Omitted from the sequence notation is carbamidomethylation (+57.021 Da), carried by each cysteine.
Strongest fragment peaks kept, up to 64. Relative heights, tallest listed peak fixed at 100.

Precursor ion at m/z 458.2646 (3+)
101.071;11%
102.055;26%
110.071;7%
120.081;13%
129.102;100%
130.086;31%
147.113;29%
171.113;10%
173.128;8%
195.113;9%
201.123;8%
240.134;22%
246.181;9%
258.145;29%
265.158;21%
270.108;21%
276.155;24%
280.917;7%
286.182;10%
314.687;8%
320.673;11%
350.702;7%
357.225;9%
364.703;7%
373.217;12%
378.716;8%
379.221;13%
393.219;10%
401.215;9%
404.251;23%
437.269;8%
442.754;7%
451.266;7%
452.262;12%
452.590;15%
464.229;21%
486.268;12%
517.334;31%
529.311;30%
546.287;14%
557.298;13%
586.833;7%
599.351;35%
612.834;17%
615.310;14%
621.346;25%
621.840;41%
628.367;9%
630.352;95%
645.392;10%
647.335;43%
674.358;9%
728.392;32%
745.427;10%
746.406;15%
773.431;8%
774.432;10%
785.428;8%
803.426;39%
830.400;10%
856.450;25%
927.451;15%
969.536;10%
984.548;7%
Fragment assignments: 147.113 [y1 +K], 276.155 [y2 +E], 404.251 [y3 +K], 517.334 [y4 +L], 645.392 [y5 +Q], 774.432 [y6 +E], 586.833 [y9++ +RLE], 630.352 [y10++ +S], 201.123 [b2 +LS], 357.225 [b3 +R], 599.351 [b5 +LE], 728.392 [b6 +E], 364.703 [b6++], 856.450 [b7 +Q], 969.536 [b8 +L], 129.102 [y1-H2O], 130.086 [y1-NH3], 258.145 [y2-H2O], 628.367 [y5-NH3], 314.687 [y5-NH3++], 378.716 [y6-H2O++], 621.346 [y10-H2O++], 621.840 [y10-NH3++], 173.128 [a2], 452.262 [precursor-H2O+++], 452.590 [precursor-NH3+++], 486.268 [internal SRLE], 101.071 [imm. Q], 102.055 [imm. E]
Best hit: LSRLEEQLKEK [high]
Precursor error: -0.2 ppm; Bond coverage: 9 of 10; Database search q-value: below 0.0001; From protein: Early endosome antigen 1 (EEA1, Q15075); Location: 462-472; Taxon: Homo sapiens; Measured neutral mass: 1371.772 Da; Stretches of unproven order: L4-E5

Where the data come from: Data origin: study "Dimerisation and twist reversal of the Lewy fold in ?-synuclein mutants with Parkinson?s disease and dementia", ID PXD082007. The sample was sourced from Homo sapiens. Sample details: material: brain; extract: sarkosyl-insoluble fraction; clinical group: Parkinson's disease; method: label-free LC-MS/MS, Q Exactive Plus. Digestion of the proteins employed trypsin. The data were collected using HCD fragmentation.